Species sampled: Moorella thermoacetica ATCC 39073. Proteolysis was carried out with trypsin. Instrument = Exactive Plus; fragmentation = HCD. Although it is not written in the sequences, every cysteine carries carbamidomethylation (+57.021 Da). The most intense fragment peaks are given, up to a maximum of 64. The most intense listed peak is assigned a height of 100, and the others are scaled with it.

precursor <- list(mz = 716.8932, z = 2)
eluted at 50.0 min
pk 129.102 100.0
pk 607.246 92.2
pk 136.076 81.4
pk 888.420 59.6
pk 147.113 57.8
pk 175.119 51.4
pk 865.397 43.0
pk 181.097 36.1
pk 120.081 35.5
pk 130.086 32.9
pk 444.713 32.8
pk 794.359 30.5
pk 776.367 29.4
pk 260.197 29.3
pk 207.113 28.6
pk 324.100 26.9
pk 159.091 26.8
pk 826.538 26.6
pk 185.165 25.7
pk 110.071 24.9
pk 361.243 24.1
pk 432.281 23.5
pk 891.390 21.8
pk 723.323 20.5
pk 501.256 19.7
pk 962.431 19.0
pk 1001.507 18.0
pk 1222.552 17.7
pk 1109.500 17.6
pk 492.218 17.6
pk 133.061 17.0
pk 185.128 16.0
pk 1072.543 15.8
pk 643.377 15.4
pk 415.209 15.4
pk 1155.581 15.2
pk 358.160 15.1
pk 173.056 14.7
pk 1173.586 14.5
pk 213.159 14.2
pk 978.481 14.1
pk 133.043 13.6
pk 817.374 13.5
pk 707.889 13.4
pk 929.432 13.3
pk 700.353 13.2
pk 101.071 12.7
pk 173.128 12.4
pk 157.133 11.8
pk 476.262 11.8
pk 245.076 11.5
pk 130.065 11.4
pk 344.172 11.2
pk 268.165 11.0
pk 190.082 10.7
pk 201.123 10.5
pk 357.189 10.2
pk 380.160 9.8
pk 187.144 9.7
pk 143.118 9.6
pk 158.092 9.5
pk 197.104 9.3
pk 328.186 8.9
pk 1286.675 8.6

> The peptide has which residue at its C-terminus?
K, lysine.

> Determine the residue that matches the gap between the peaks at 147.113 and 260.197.
Measured gap 113.084 versus residue mass 113.084: a match to leucine or isoleucine (L/I).

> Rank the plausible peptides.
GRYDDPIAIATLK
Confidence in the match: very strong, 99%
Other contenders: none close

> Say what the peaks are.
y1-H2O 129.10; y1-NH3 130.09; Imm-Y 136.08; y1 147.11; internal-IA-CO 157.13; internal-IA 185.13; b2-NH3 197.10; y2 260.20; y3 361.24; y4 432.28; b8 2+ 444.71; b4 492.22; b9 2+ 501.26; b5 607.25; precursor-H2O 2+ 707.89; y8 826.54; b8 888.42; b9 1001.51; b10 1072.54; b11-H2O 1155.58; b11 1173.59; b12 1286.68

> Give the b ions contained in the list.
b4, b5, b8, b9, b10, b11 and b12.

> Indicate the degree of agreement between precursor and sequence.
Expected m/z 716.8934; deviation -0.2 ppm.

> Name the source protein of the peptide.
4Fe-4S ferredoxin, iron-sulfur binding protein (Moth_1194, Q2RJ81), residues 218 to 230.

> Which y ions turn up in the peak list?
y1, y2, y3, y4 and y8.